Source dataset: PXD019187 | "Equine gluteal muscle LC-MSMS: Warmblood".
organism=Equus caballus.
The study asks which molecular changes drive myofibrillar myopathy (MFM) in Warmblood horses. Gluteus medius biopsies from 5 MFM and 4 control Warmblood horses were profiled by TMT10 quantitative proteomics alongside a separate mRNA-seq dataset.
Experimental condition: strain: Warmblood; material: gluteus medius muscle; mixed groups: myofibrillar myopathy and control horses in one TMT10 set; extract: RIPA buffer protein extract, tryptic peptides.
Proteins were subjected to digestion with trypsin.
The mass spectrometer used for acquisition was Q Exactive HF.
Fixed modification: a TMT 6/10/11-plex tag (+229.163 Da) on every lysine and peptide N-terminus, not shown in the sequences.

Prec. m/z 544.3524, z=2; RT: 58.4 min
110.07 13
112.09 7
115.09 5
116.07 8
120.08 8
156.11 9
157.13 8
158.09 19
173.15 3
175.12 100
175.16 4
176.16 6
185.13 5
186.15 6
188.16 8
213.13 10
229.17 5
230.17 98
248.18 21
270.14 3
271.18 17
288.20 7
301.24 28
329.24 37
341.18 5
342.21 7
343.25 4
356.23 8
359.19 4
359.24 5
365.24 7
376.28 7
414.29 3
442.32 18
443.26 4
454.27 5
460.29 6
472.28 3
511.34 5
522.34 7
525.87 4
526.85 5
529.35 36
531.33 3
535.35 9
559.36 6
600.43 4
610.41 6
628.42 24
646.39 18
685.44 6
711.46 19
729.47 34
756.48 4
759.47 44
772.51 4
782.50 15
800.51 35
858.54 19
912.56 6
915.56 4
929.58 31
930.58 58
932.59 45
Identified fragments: 175.12 y1; 288.20 y2; 359.24 y3; 460.29 y4; 559.36 y5; 646.39 y6; 759.47 y7; 329.24 b1; 442.32 b2; 529.35 b3; 628.42 b4; 729.47 b5; 800.51 b6; 158.09 y1-NH3; 271.18 y2-NH3; 342.21 y3-NH3; 443.26 y4-NH3; 511.34 b3-H2O; 610.41 b4-H2O; 711.46 b5-H2O; 782.50 b6-H2O; 301.24 a1; 600.43 a4; 772.51 a6; 535.35 parent-H2O^2+; 157.13 AI-CO internal; 185.13 AI internal; 359.19 SVTA internal; 112.09 Imm-R-NH3; 230.17 whole tag
Best candidate: VLSVTAIR (very strong, 99%)
Modifications: only the fixed ones
Share of listed intensity explained: 65%
Bonds covered: 7 of 7
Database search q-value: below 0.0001
Protein: Trifunctional purine biosynthetic protein adenosine-3 (GART, F6UW37)
Observed mass: 1086.690 Da